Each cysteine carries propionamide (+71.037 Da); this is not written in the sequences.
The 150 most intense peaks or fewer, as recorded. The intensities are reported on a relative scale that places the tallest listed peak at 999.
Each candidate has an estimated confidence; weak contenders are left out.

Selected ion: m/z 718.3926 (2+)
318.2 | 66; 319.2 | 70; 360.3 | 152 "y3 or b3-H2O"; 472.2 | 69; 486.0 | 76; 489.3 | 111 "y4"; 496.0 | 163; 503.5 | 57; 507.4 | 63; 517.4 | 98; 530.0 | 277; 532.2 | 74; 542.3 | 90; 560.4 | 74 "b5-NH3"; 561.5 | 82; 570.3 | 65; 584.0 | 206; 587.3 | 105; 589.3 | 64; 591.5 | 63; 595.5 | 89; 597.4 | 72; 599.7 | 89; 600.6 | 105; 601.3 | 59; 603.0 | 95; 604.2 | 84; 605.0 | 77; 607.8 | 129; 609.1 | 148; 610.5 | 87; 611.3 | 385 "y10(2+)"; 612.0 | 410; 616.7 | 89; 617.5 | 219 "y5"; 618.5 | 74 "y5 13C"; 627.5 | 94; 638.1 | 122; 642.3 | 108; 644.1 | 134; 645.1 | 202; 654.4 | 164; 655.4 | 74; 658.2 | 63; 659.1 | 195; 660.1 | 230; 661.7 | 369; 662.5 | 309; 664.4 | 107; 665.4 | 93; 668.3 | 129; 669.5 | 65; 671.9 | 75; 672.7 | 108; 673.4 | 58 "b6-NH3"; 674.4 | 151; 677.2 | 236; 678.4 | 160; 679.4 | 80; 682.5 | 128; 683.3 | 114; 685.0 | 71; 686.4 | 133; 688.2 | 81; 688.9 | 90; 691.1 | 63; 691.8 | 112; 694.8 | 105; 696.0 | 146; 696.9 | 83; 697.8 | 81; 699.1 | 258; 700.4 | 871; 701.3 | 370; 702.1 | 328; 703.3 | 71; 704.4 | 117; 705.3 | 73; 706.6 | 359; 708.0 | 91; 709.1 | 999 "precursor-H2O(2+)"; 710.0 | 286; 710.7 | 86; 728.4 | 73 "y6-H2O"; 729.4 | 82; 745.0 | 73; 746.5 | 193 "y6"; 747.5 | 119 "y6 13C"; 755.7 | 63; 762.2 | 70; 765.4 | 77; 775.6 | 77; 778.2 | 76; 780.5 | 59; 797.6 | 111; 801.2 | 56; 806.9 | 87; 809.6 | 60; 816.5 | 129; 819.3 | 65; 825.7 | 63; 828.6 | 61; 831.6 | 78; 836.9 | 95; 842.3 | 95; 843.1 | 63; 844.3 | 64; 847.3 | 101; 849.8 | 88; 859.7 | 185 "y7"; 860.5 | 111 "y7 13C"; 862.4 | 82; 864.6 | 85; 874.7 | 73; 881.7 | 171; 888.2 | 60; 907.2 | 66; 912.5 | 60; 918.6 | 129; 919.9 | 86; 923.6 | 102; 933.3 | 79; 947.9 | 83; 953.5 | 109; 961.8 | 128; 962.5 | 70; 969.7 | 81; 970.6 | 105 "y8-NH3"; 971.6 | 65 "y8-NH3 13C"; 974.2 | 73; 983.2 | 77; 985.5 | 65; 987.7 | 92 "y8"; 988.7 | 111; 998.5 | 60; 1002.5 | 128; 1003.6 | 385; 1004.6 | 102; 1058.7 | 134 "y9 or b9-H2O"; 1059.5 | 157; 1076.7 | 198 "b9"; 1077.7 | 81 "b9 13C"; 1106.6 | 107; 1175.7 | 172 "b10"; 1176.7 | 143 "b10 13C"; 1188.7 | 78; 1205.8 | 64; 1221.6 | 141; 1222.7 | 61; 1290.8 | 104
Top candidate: ITYAQLEKEVNK (very high)
PTMs: none; Molecular formula: C64H106N16O21; Matched intensity: 19%; Backbone bonds with an ion: 8 of 11; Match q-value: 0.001; Precursor neutral mass: 1434.771 Da; Order not fixed by the main ion series: I1-T2, Y3-A4, N11-K12

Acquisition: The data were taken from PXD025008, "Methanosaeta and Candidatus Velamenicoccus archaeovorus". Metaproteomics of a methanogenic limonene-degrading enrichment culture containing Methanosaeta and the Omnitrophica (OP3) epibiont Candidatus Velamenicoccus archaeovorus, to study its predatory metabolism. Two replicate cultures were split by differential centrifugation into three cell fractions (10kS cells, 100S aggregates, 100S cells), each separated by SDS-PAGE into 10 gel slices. Recorded for this sample: run type: fraction series; organism: Methanosaeta and Candidatus Velamenicoccus archaeovorus (enrichment culture); material: cells; medium: methanogenic medium with limonene as carbon source; fraction: gel slice 01. The protein sample was treated with trypsin for digestion. MS instrument: LTQ Orbitrap Velos | fragmentation: CID. The fragment scans are low resolution (about ±0.5 m/z).